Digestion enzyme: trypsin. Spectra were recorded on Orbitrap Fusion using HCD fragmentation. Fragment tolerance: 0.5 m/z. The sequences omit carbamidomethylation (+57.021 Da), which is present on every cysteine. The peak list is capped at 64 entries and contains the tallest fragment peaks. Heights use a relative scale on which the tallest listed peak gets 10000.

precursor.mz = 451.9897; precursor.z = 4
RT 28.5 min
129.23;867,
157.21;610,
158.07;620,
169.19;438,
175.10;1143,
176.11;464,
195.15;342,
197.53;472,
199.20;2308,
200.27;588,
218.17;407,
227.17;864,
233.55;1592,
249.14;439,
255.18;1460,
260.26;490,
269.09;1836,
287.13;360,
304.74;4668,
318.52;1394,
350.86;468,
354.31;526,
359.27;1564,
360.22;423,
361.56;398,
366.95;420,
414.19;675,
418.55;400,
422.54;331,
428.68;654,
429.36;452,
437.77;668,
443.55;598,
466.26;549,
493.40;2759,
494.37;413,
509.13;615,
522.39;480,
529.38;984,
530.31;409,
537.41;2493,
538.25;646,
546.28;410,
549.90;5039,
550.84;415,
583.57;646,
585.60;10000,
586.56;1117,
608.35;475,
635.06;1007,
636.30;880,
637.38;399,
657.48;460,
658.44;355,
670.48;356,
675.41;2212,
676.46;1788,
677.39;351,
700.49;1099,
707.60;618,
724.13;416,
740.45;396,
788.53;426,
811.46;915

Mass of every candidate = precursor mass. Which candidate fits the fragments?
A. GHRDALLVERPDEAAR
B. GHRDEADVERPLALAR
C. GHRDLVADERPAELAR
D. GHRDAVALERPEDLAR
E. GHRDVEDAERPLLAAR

Pick D, GHRDAVALERPEDLAR. Ion matches (b and y): 13 for A, 12 for B, 12 for C, 23 for D and 10 for E.

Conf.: 0.99
Peaks accounted for: 175.10 is y1, 359.27 is y3, 700.49 is y6, 493.40 is y8++, 549.90 is y9++, 585.60 is y10++, 635.06 is y11++, 670.48 is y12++, 195.15 is b2, 466.26 is b4, 233.55 is b4++, 537.41 is b5, 269.09 is b5++, 158.07 is y1-NH3, 360.22 is y3 isotope, 538.25 is b5 isotope